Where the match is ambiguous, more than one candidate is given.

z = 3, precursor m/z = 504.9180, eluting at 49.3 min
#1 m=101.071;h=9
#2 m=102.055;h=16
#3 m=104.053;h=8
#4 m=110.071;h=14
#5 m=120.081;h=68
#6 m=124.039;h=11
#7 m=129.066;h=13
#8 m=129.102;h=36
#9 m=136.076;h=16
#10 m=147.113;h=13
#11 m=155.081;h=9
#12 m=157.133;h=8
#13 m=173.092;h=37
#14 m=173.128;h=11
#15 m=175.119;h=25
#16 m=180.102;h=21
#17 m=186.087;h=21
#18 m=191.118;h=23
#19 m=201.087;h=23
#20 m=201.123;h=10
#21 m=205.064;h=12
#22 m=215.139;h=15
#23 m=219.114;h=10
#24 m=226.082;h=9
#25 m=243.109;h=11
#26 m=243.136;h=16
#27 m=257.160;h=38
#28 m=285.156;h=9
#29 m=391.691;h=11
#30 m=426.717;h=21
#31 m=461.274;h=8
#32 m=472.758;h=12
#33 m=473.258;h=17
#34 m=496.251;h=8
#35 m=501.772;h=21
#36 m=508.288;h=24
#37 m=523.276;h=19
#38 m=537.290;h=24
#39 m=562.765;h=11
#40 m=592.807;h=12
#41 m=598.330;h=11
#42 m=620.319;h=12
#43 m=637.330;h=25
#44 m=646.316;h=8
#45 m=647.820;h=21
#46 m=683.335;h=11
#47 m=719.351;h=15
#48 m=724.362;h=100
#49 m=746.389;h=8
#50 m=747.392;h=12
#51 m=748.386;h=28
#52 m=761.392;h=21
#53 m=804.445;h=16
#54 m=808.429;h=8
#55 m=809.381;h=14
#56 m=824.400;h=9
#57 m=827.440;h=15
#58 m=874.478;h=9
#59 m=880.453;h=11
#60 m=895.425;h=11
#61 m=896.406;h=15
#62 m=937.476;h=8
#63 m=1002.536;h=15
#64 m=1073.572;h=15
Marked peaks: y1 175.119, y7 827.440, y9++ 562.765, y11++ 647.820, y12++ 683.335, b2 219.114, y2-NH3 257.160, a2 191.118, H immonium 110.071, F immonium 120.081
Peptide: FAGIC[Carbamidomethyl]HSDIHTVR - 90%
Chemical formula: C65H101N21O19S
Calculated mass: 1511.7303 Da
Explained intensity: 21%
Bond coverage: 5 of 12
Residues the ladder does not order: G3-I4, C5-H6, S7-V12
Likely also present: AGGVSEGLYR/2 at m/z 504.76, with b2 129.066, b3 186.087, b4 285.156, y4 508.288, y5 637.330, y6 724.362, y8 880.453, y9 937.476

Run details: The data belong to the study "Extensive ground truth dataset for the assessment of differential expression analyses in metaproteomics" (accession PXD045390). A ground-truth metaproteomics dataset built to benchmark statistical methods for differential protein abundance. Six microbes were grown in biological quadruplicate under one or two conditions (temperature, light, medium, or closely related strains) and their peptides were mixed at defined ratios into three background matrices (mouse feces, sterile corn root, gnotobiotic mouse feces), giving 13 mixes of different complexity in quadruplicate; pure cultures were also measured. The digestion used trypsin. Acquisition details: instrument Orbitrap Exploris 480, fragmentation HCD.